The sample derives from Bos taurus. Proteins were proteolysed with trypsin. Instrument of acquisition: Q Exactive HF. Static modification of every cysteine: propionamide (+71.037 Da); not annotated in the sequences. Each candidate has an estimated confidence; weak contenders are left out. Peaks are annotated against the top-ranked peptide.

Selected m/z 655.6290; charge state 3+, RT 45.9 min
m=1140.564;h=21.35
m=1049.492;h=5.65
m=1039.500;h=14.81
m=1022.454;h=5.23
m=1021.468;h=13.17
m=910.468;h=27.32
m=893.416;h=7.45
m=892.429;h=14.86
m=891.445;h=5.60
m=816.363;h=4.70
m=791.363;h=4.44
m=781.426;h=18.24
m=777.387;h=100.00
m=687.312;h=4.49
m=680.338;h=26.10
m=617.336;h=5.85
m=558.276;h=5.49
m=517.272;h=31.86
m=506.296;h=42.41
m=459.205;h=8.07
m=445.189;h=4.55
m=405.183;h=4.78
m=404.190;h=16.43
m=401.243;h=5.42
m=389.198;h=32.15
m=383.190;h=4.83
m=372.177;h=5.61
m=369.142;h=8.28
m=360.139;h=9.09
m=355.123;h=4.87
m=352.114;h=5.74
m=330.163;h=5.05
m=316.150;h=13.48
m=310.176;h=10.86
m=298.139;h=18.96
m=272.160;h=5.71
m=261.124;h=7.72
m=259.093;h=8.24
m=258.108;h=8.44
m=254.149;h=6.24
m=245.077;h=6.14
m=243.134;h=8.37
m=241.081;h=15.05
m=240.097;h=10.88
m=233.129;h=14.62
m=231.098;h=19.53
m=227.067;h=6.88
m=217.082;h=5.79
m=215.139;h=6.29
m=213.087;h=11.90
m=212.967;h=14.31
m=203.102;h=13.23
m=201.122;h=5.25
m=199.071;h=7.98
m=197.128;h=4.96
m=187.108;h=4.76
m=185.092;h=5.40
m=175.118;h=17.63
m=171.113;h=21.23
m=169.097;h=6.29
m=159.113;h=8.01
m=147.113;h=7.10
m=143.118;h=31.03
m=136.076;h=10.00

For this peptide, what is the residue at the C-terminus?
That is arginine (R).

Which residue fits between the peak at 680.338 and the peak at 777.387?
The distance between the peaks is 97.049, which fits the residue mass of proline (P), 97.053.

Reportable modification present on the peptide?
None.

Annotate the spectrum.
175.118 y1, 404.190 y3, 517.272 y4, 680.338 y5, 777.387 y6, 389.198 y6++, 1021.468 y8, 187.108 b2, 316.150 b3, 558.276 b5, 687.312 b6, 816.363 b7, 169.097 b2-H2O, 298.139 b3-H2O, 159.113 a2, 185.092 int(DP-CO), 199.071 int(SE-H2O), 213.087 int(DP), 215.139 int(EI-CO), 217.082 int(SE), 227.067 int(ED-H2O), 231.098 int(EE-CO), 233.129 int(PY-CO), 240.097 int(EQ-H2O), 241.081 int(EE-H2O), 243.134 int(EI), 245.077 int(ED), 258.108 int(EQ), 259.093 int(EE), 261.124 int(PY), 372.177 int(EIE), 459.205 int(SEIE), 136.076 imm Y

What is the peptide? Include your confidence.
VSEIEEEQEDPYLNDR
Confidence in the match: 0.99

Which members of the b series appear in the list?
b2, b3, b5, b6 and b7.

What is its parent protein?
Fibulin-1 (FBLN1, A0A3Q1MJB2), residues 167 to 182.